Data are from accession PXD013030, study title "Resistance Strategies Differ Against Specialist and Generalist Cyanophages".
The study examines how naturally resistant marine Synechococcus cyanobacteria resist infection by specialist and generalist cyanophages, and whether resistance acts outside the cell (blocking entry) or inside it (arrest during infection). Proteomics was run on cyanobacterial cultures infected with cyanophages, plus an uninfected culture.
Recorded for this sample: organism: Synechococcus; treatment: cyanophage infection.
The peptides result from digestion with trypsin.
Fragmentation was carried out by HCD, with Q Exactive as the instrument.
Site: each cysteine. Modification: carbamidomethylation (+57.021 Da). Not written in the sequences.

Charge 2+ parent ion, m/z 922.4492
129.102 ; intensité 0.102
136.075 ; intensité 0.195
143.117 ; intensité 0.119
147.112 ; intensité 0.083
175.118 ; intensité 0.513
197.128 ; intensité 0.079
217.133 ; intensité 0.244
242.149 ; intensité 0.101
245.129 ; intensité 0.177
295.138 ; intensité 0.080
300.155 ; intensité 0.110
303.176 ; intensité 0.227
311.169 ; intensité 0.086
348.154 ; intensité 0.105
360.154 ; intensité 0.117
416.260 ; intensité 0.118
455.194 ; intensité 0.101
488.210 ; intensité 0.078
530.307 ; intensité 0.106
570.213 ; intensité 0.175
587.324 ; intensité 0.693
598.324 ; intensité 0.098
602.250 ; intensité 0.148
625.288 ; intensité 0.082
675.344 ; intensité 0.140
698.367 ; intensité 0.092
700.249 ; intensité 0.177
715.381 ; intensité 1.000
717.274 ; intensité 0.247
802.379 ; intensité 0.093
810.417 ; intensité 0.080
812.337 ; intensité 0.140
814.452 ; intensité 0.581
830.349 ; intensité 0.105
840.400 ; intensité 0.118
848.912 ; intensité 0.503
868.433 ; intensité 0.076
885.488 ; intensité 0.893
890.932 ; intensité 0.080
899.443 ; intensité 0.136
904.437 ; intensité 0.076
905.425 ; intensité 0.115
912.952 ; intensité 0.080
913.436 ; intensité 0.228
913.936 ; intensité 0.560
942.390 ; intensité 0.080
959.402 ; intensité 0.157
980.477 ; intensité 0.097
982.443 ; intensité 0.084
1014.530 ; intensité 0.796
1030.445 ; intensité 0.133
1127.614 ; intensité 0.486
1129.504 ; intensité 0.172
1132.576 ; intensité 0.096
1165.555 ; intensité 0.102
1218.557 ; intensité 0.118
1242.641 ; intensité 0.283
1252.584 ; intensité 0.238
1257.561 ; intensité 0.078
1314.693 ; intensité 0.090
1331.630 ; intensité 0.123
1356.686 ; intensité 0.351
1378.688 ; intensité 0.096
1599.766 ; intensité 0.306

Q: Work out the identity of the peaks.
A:
- y(1), 175.118
- a(2), 217.133
- internal-IQ, 242.149
- b(2), 245.129
- internal-EAV, 300.155
- y(2), 303.176
- b(3), 360.154
- y(3), 416.260
- b(4), 488.210
- y(4), 530.307
- internal-PS[+27.9949]QND, 570.213
- y(5), 587.324
- b(5), 602.250
- b(6)-NH3, 700.249
- y(6), 715.381
- b(6), 717.274
- y(7), 814.452
- y(15)-NH3^2, 840.400
- y(15)^2, 848.912
- y(8), 885.488
- prec-H2O^2, 913.436
- prec-NH3^2, 913.936
- b(8)-NH3, 942.390
- b(8), 959.402
- y(9), 1014.530
- b(9), 1030.445
- y(10), 1127.614
- b(10), 1129.504
- y(11), 1242.641
- b(11), 1257.561
- y(12), 1356.686
- y(14), 1599.766

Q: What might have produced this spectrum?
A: FPS[+27.9949]QNDLEAVQGNIQR 0.90

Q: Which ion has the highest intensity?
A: The peak at m/z 715.381 is assigned to y(6), which represents the last 6 residues (QGNIQR), charge 1+.

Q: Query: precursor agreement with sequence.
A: Referenced to the computed m/z of 922.4503, the error is -1.2 ppm.

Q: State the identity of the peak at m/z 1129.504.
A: Peak at m/z 1129.504, assigned b(10): the first 10 residues (FPSQNDLEAV), charge 1+.

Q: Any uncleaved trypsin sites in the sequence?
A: No site was missed.